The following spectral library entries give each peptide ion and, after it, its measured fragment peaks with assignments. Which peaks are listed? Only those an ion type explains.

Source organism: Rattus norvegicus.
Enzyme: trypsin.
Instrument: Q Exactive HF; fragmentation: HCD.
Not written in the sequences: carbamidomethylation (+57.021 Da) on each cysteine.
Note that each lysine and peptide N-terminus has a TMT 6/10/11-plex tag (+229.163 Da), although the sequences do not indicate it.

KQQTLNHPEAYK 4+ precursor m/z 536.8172
productMz=110.072 | height=99 | assignment=H immonium
productMz=136.077 | height=8 | assignment=Y immonium
productMz=199.108 | height=28 | assignment=internal-PE-CO
productMz=227.103 | height=42 | assignment=internal-PE
productMz=230.170 | height=26 | assignment=intact tag
productMz=252.112 | height=10 | assignment=internal-NH
productMz=298.140 | height=20 | assignment=internal-PEA
productMz=376.276 | height=39 | assignment=y1
productMz=409.736 | height=11 | assignment=y5-H2O 2+
productMz=418.739 | height=59 | assignment=y5 2+
productMz=436.934 | height=6 | assignment=b7 3+
productMz=472.802 | height=10 | assignment=b4 2+
productMz=512.304 | height=10 | assignment=b9 3+
productMz=529.342 | height=8 | assignment=b5 2+
productMz=532.561 | height=6 | assignment=parent-NH3 4+
productMz=532.817 | height=6 | assignment=parent-NH3 4+ 13C
productMz=539.341 | height=39 | assignment=y2
productMz=586.365 | height=100 | assignment=b6 2+
productMz=610.377 | height=80 | assignment=y3
productMz=646.384 | height=12 | assignment=b7-NH3 2+
productMz=654.895 | height=47 | assignment=b7 2+
productMz=721.412 | height=6 | assignment=y4-H2O
productMz=722.401 | height=8 | assignment=y4-NH3
productMz=739.419 | height=38 | assignment=y4
productMz=836.473 | height=23 | assignment=y5
productMz=1171.731 | height=15 | assignment=b6
Probability: 99%

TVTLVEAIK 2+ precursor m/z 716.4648
productMz=230.171 | height=100 | assignment=intact tag
productMz=331.218 | height=10 | assignment=b1
productMz=376.276 | height=47 | assignment=y1
productMz=430.286 | height=9 | assignment=b2
productMz=489.360 | height=7 | assignment=y2
productMz=531.338 | height=7 | assignment=b3
productMz=560.395 | height=8 | assignment=y3
productMz=644.417 | height=7 | assignment=b4
productMz=689.437 | height=11 | assignment=y4
productMz=707.451 | height=7 | assignment=parent-H2O 2+
productMz=743.488 | height=10 | assignment=b5
productMz=788.508 | height=7 | assignment=y5
productMz=872.524 | height=7 | assignment=b6
productMz=1002.637 | height=8 | assignment=y7
Probability: 99%

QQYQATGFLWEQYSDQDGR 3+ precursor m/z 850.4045
productMz=101.072 | height=11 | assignment=Q immonium
productMz=120.081 | height=100 | assignment=F immonium
productMz=136.076 | height=20 | assignment=Y immonium
productMz=159.092 | height=91 | assignment=W immonium
productMz=175.119 | height=10 | assignment=y1
productMz=230.171 | height=13 | assignment=intact tag
productMz=232.141 | height=65 | assignment=y2
productMz=272.176 | height=8 | assignment=internal-LW-CO
productMz=292.130 | height=6 | assignment=internal-QY
productMz=300.171 | height=13 | assignment=internal-LW
productMz=306.144 | height=7 | assignment=internal-TGF
productMz=316.130 | height=14 | assignment=internal-WE
productMz=347.168 | height=16 | assignment=y3
productMz=358.229 | height=10 | assignment=b1
productMz=444.186 | height=10 | assignment=internal-WEQ
productMz=458.201 | height=11 | assignment=y4-NH3
productMz=475.227 | height=45 | assignment=y4
productMz=486.291 | height=28 | assignment=b2
productMz=590.253 | height=25 | assignment=y5
productMz=649.353 | height=28 | assignment=b3
productMz=677.286 | height=70 | assignment=y6
productMz=749.415 | height=6 | assignment=a4
productMz=777.411 | height=48 | assignment=b4
productMz=840.349 | height=71 | assignment=y7
productMz=848.448 | height=42 | assignment=b5
productMz=949.496 | height=25 | assignment=b6
productMz=951.375 | height=27 | assignment=y8-NH3
productMz=968.408 | height=50 | assignment=y8
productMz=988.500 | height=6 | assignment=b7-H2O
productMz=1006.517 | height=76 | assignment=b7
productMz=1079.438 | height=14 | assignment=y9-H2O
productMz=1097.452 | height=65 | assignment=y9
productMz=1125.594 | height=18 | assignment=a8
productMz=1153.587 | height=72 | assignment=b8
productMz=1238.677 | height=6 | assignment=a9
productMz=1266.678 | height=58 | assignment=b9
productMz=1283.528 | height=65 | assignment=y10
productMz=1396.613 | height=15 | assignment=y11
Probability: 99%

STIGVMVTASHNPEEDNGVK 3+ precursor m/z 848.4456
productMz=104.053 | height=5 | assignment=M immonium
productMz=110.072 | height=55 | assignment=H immonium
productMz=230.171 | height=18 | assignment=intact tag
productMz=252.110 | height=12 | assignment=internal-HN
productMz=339.142 | height=7 | assignment=internal-SHN
productMz=376.276 | height=28 | assignment=y1
productMz=531.336 | height=7 | assignment=b3
productMz=532.367 | height=10 | assignment=y3
productMz=558.792 | height=8 | assignment=y8 2+
productMz=588.356 | height=6 | assignment=b4
productMz=615.813 | height=5 | assignment=y9 2+
productMz=646.411 | height=24 | assignment=y4
productMz=648.353 | height=20 | assignment=b11-H2O 2+
productMz=657.361 | height=13 | assignment=b11 2+
productMz=684.344 | height=11 | assignment=y10 2+
productMz=687.427 | height=20 | assignment=b5
productMz=705.375 | height=5 | assignment=b12-H2O 2+
productMz=714.381 | height=80 | assignment=b12 2+
productMz=727.853 | height=7 | assignment=y11 2+
productMz=761.439 | height=13 | assignment=y5
productMz=818.465 | height=20 | assignment=b6
productMz=827.434 | height=10 | assignment=b14 2+
productMz=842.446 | height=14 | assignment=parent-H2O 3+
productMz=842.776 | height=25 | assignment=parent-NH3 3+
productMz=890.480 | height=12 | assignment=y6
productMz=891.953 | height=5 | assignment=b15 2+
productMz=917.536 | height=19 | assignment=b7
productMz=949.468 | height=5 | assignment=b16 2+
productMz=1018.580 | height=11 | assignment=b8
productMz=1071.609 | height=5 | assignment=b9-H2O
productMz=1089.625 | height=11 | assignment=b9
productMz=1116.575 | height=100 | assignment=y8
productMz=1158.639 | height=12 | assignment=b10-H2O
productMz=1176.653 | height=29 | assignment=b10
productMz=1213.594 | height=6 | assignment=y9-NH3
productMz=1230.621 | height=25 | assignment=y9
productMz=1454.714 | height=5 | assignment=y11
Probability: 99%